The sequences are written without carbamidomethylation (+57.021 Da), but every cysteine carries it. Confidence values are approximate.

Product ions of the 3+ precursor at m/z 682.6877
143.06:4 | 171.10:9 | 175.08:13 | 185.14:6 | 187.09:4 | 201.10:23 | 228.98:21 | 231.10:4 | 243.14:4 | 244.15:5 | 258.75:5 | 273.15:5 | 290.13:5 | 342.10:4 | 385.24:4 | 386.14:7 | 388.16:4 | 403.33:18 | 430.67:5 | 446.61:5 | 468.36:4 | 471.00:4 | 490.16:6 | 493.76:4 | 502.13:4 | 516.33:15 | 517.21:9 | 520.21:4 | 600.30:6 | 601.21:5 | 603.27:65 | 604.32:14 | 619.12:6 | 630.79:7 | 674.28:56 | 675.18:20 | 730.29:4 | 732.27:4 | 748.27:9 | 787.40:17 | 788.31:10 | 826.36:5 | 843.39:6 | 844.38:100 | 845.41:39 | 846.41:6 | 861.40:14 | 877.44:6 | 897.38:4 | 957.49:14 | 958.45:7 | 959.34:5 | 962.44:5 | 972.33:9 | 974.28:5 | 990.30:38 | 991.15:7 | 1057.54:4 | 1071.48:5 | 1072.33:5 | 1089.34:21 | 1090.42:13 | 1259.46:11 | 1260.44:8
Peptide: DLLEEM[+15.9949]GGEVIGLASIIDR
Match probability: 0.99
Close rivals: none
Calculated monoisotopic mass: 2045.0351 Da | Mass error: +3.0 ppm | Cleavages seen: 14 of 18 | Source protein: Orotate phosphoribosyltransferase (pyrE, D6GQ11) | Position in protein: 128-146 | Neutral mass: 2045.041 Da
What each peak is:
143.06:4 ? | 171.10:9 ? | 175.08:13 y1 | 185.14:6 ? | 187.09:4 ? | 201.10:23 a2 | 228.98:21 b2 | 231.10:4 ? | 243.14:4 ? | 244.15:5 ? | 258.75:5 y4^2+ | 273.15:5 ? | 290.13:5 y2 | 342.10:4 b3 | 385.24:4 ? | 386.14:7 y3-NH3 | 388.16:4 ? | 403.33:18 y3 | 430.67:5 ? | 446.61:5 ? | 468.36:4 ? | 471.00:4 ? | 490.16:6 ? | 493.76:4 ? | 502.13:4 ? | 516.33:15 y4 | 517.21:9 ? | 520.21:4 ? | 600.30:6 b5 | 601.21:5 ? | 603.27:65 y5 | 604.32:14 y5 iso1 | 619.12:6 ? | 630.79:7 ? | 674.28:56 y6 | 675.18:20 y6 iso1 | 730.29:4 ? | 732.27:4 ? | 748.27:9 ? | 787.40:17 y7 | 788.31:10 ? | 826.36:5 y8-H2O | 843.39:6 ? | 844.38:100 y8 | 845.41:39 y8 iso1 | 846.41:6 ? | 861.40:14 b8 | 877.44:6 ? | 897.38:4 ? | 957.49:14 y9 | 958.45:7 y9 iso1 | 959.34:5 ? | 962.44:5 ? | 972.33:9 b9-H2O | 974.28:5 ? | 990.30:38 b9 | 991.15:7 b9 iso1 | 1057.54:4 ? | 1071.48:5 b10-H2O | 1072.33:5 ? | 1089.34:21 b10 | 1090.42:13 b10 iso1 | 1259.46:11 b12 | 1260.44:8 b12 iso1

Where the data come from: The sample is from Filifactor alocis. Plate-grown cells (FAA, anaerobic, 3 days) suspended in PBS, digested with PreOmics iST kit; nano-LC C18 (EASY-Spray) 110 min gradient, Orbitrap Fusion DDA, HCD ion trap MS/MS; pooled reference sample for Progenesis label-free quantification. The proteins had been digested by trypsin. Peptides were fragmented with HCD and the spectra were recorded on Orbitrap Fusion. The fragment scans are low resolution (about ±0.5 m/z).